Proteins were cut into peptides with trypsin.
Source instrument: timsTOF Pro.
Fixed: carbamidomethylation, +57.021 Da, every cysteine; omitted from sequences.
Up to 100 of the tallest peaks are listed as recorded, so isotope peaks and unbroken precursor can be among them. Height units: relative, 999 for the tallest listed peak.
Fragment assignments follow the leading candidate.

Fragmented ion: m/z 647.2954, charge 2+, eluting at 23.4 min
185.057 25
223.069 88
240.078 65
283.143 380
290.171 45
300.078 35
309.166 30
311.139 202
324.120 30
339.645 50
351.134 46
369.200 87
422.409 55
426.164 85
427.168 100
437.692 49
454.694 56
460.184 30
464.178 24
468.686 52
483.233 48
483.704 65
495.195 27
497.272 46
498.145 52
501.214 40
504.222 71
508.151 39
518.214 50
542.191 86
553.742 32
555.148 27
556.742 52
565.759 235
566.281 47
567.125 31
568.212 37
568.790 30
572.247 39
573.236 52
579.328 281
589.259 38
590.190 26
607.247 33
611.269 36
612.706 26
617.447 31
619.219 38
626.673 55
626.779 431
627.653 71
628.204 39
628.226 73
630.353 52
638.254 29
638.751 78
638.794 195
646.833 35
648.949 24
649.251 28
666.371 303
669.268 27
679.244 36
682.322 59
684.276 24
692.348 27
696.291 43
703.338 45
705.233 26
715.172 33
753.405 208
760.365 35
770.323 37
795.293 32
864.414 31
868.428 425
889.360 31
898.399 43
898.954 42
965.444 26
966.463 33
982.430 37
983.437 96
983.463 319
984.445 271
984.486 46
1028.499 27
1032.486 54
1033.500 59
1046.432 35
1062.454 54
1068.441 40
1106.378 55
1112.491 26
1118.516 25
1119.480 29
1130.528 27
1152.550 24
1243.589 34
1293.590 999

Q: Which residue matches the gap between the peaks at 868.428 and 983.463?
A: Gap: 115.035 | Match: aspartate (D) | Residue mass: 115.027

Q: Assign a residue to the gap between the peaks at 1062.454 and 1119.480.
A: Subtraction gives 57.026, which matches the residue mass of glycine (G) (57.021).

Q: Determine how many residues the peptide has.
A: Its length is 11 residues.

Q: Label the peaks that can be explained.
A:
* 369.200 = y3 +HGR
* 579.328 = y5 +PI
* 290.171 = y5^2+
* 666.371 = y6 +S
* 753.405 = y7 +S
* 868.428 = y8 +N[Deamidated]
* 983.463 = y9 +D
* 1130.528 = y10 +F
* 565.759 = y10^2+
* 311.139 = b2 +YF
* 426.164 = b3 +D
* 628.226 = b5 +N[Deamidated]S
* 1062.454 = b9
* 1119.480 = b10 +G
* 965.444 = y9-18
* 483.233 = y9-18^2+
* 1112.491 = y10-18
* 795.293 = b7-17
* 283.143 = a2
* 638.794 = parent-17^2+
* 1293.590 = parent

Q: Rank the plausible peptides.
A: YFDN[Deamidated]SSPIHGR (0.99)

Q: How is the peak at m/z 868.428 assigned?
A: The ion y8 gives the peak at m/z 868.428; it corresponds to the last 8 residues (NSSPIHGR), charge 1+.

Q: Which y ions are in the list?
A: y3, y5, y6, y7, y8, y9 and y10.

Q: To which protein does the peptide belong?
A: Aldehyde dehydrogenase (CCNA_03695, A0A0H3CCV8), residues 35 to 45.